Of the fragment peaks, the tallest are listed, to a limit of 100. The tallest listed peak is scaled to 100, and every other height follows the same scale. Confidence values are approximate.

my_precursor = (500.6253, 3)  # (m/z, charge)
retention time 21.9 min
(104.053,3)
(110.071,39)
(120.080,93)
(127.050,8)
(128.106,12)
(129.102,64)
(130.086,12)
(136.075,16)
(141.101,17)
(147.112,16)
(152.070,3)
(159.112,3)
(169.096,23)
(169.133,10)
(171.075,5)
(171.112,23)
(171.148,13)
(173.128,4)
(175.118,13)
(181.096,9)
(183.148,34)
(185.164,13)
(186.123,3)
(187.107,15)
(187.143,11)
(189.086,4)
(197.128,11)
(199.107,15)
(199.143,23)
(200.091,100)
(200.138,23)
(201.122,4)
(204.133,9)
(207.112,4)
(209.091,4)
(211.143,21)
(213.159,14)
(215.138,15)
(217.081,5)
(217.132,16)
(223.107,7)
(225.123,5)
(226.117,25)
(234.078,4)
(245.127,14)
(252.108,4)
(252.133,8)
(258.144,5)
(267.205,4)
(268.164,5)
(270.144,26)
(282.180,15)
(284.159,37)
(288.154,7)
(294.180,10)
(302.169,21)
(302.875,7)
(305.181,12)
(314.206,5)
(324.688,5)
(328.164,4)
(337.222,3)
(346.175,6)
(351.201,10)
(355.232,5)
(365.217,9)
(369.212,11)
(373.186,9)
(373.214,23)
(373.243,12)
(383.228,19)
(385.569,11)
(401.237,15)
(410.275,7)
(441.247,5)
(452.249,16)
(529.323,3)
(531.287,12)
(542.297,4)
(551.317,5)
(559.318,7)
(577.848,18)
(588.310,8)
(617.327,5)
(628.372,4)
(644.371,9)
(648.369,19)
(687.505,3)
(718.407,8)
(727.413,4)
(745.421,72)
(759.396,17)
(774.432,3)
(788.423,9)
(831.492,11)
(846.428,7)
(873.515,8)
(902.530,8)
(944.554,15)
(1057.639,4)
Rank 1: FPTPIAKPPVFTGK 99%
Precursor error: -0.5 ppm | Share of listed intensity explained: 39% | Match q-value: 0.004 | Source protein: Lipoamide acyltransferase component of branched-chain alpha-keto acid dehydrogenase complex, mitochondrial (Dbt, P53395) | Protein's organism: Mus musculus | Precursor neutral mass: 1498.854 Da | Cleavage: one end was not made by the enzyme | Order not shown by the fragments: F1-P2
Peak labels:
120.080  imm(F)
745.421  y(7)
129.102  y(1)-H2O
373.214  y(7)^2+
383.228  int. TPIA
648.369  y(6)
577.848  y(11)^2+
217.132  a(2)
147.112  y(1)
452.249  y(4)
282.180  int. PIA
187.107  y(2)-NH3
944.554  y(9)
245.127  b(2)
305.181  y(3)
130.086  y(1)-NH3
385.569  y(11)^3+
294.180  int. PPV
204.133  y(2)
873.515  y(8)
288.154  y(3)-NH3
410.275  int. PIAK
346.175  b(3)
324.688  y(6)^2+
441.247  int. PPVF
551.317  y(5)
328.164  b(3)-H2O
727.413  y(7)-H2O
1057.639  y(10)
628.372  y(12)^2+
542.297  int. PPVFT
529.323  y(10)^2+
186.123  y(2)-H2O

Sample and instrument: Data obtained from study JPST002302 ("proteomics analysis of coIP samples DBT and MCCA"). Taxonomy: Mus musculus. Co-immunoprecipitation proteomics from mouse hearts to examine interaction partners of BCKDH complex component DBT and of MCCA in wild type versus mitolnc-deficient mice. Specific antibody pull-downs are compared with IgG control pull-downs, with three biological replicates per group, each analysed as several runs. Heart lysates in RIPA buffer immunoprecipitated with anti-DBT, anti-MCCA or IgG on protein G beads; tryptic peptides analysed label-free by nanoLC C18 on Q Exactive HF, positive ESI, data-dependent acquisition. The sample: genotype: wild type; treatment: anti-DBT antibody pull-down. Proteolysis: trypsin. Peptide fragmentation: HCD.